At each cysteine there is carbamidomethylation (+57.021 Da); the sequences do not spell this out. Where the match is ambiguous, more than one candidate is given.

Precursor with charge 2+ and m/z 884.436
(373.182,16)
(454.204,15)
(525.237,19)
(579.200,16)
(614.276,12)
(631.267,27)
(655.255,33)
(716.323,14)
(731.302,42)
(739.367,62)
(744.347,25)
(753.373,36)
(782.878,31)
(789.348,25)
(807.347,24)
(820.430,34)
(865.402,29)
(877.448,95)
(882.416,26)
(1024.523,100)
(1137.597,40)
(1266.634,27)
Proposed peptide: LMQEEIFGPVVAFCK, probability 0.90
Theoretical neutral mass: 1766.8736 Da
Neutral mass: 1766.857 Da
Identified fragments:
| m/z | ion |
|---|---|
| 454.204 | y3+ |
| 525.237 | y4+ |
| 820.430 | y7+ |
| 877.448 | y8+ |
| 1024.523 | y9+ |
| 1137.597 | y10+ |
| 1266.634 | y11+ |
| 373.182 | b3+ |
| 631.267 | b5+ |
| 744.347 | b6+ |
| 753.373 | y13-H2O++ |

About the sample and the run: The digesting enzyme was trypsin.